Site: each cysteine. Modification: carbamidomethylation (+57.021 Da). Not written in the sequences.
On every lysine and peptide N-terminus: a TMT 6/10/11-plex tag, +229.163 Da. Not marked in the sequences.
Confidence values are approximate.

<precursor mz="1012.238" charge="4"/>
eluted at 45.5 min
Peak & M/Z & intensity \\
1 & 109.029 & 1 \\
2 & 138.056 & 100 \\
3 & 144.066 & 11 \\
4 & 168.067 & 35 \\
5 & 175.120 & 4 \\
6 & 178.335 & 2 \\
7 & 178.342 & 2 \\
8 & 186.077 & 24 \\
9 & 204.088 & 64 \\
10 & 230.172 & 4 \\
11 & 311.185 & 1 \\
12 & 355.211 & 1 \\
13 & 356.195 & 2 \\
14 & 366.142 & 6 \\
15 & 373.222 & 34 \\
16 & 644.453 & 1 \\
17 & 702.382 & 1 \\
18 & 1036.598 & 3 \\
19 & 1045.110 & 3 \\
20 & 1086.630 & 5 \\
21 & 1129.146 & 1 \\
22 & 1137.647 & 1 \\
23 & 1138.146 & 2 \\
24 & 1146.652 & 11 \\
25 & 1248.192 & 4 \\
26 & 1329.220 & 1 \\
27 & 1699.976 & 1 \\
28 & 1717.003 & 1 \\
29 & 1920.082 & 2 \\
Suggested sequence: GKANSTGTLVITDPTR plus an N-glycan near 1956 Da; its composition is open, taking the precursor as the M+1 isotope peak
Match confidence: 90%
Measured neutral mass: 4044.923 Da
What each peak is: HexNAc fragment 138.056 | HexNAc fragment 144.066 | HexNAc-2H2O 168.067 | y1 175.120 | HexNAc-H2O 186.077 | HexNAc 204.088 | intact tag 230.172 | y3-H2O 355.211 | y3-NH3 356.195 | HexHexNAc 366.142 | y3 373.222 | b2 644.453 | y6 702.382 | Y0++ 1045.110 | Y1++ 1146.652 | Y2++ 1248.192 | Y3++ 1329.220 | b13-NH3 1699.976 | b13 1717.003

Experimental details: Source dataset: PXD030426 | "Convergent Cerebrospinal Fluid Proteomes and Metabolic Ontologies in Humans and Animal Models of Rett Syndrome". Species listed for the study: Homo sapiens and Rattus norvegicus. Digestion was done with trypsin. The instrument in this experiment was Orbitrap Fusion Lumos; ions were fragmented by HCD.